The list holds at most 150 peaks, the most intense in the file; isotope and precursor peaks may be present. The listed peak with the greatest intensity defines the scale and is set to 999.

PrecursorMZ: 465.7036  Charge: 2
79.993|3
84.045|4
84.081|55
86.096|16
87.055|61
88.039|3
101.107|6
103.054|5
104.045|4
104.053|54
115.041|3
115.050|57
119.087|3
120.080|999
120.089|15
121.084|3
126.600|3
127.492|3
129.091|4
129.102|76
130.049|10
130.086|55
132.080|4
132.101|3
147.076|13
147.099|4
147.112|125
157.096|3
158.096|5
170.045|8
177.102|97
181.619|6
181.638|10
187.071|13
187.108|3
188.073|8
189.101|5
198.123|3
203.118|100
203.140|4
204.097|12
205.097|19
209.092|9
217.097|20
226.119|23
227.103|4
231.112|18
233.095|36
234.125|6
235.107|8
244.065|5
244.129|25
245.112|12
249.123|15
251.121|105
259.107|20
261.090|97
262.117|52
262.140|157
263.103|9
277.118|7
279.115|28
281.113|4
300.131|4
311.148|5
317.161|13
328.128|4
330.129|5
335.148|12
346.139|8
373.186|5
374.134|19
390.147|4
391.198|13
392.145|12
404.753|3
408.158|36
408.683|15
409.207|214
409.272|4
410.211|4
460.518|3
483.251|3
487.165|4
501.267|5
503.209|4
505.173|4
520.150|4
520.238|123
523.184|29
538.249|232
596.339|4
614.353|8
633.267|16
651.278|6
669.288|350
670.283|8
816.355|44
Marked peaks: 84.045 [immonium E-18] | 84.081 [immonium K-17] | 87.055 [a2] | 88.039 [immonium D] | 101.107 [immonium K] | 104.053 [immonium M] | 115.050 [b2] | 120.080 [immonium F] | 121.084 [immonium F isotope] | 129.102 [y1-18] | 130.086 [y1-17] | 147.112 [y1] | 177.102 [internal-GF-28] | 205.097 [internal-GF] | 233.095 [internal-ME-28] | 234.125 [a3] | 235.107 [internal-FD-28] | 244.129 [y2-18] | 245.112 [y2-17] | 249.123 [internal-EF-28] | 251.121 [internal-FM-28] | 259.107 [internal-EF-18] | 261.090 [internal-ME] | 262.117 [b3] | 262.140 [y2] | 263.103 [internal-FD] | 277.118 [internal-EF] | 279.115 [internal-FM] | 335.148 [y5^2+] | 374.134 [internal-EFD-18] | 390.147 [internal-FME-18] | 391.198 [y3-18] | 392.145 [internal-EFD] | 408.158 [internal-FME] | 408.683 [y6^2+] | 409.207 [y3] | 410.211 [y3 isotope] | 520.238 [y4-18] | 523.184 [internal-MEFD] | 538.249 [y4] | 651.278 [y5-18] | 669.288 [y5] | 816.355 [y6]
Likeliest peptide: GGFMEFDK
Match confidence: very high, 99%
Other possibilities: none
Monoisotopic mass: 929.3953 Da | Mass error: -2.9 ppm | Bond coverage: 6 of 7 | Observed mass: 929.393 Da | Order not shown by the fragments: none

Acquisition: Sample organism: Arabidopsis thaliana. Experimental condition: genotype: DCS2 overexpression (YFP tag); treatment: immunoprecipitation bait DCS2 (YFP tag). Protein cleavage by trypsin. Peptides were fragmented with HCD and the spectra were recorded on Orbitrap Fusion.